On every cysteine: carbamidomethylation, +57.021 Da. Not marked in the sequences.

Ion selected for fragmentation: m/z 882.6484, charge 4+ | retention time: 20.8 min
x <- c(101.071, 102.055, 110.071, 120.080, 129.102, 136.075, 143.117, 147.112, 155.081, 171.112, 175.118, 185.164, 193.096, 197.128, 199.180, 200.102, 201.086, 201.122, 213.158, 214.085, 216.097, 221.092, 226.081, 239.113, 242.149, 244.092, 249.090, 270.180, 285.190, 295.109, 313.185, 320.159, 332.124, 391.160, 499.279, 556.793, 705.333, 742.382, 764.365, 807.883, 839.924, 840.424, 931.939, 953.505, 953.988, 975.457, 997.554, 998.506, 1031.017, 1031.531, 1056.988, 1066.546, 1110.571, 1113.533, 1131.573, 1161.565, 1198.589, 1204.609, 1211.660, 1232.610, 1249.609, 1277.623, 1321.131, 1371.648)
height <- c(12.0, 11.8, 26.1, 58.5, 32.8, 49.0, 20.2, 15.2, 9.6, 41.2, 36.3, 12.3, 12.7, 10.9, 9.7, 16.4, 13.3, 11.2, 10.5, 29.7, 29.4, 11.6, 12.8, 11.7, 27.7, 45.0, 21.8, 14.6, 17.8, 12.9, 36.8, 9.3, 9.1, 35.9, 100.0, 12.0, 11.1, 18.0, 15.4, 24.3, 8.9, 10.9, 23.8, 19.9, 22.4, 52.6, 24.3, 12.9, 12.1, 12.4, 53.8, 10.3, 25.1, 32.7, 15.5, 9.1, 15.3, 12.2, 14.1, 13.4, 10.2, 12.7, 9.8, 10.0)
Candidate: NEFM[+15.9949]TM[+15.9949]TSGTGLLYSTFSHYDDVRPGEVGQR
Conf.: 99%
Chemical formula: C151H227N41O53S2 | Calculated mass: 3526.5769 Da | Precursor error: -3.5 ppm | Matched intensity: 61% | Backbone bonds with an ion: 16 of 30 | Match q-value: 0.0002 | Stretches of unproven order: N1-E2, M4-M6, G9-T10, G11-L12, T16-F17, H19-D21, V23-R24, P25-Q30
Fragment assignments: 175.118 y1 | 742.382 y7 | 997.554 y9 | 499.279 y9 2+ | 556.793 y10 2+ | 764.365 y13 2+ | 807.883 y14 2+ | 931.939 y16 2+ | 975.457 y17 2+ | 1056.988 y18 2+ | 1113.533 y19 2+ | 1198.589 y21 2+ | 1277.623 y23 2+ | 1321.131 y24 2+ | 1371.648 y25 2+ | 244.092 b2 | 391.160 b3 | 1161.565 y20-NH3 2+ | 226.081 b2-H2O | 216.097 a2 | 143.117 internal GL-CO | 155.081 internal PG | 171.112 internal GL | 249.090 internal M[+15.9949]T | 295.109 internal FM[+15.9949] | 101.071 imm Q | 102.055 imm E | 110.071 imm H | 120.080 imm F | 136.075 imm Y

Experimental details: Enzyme: trypsin. Instrument: Q Exactive HF, HCD.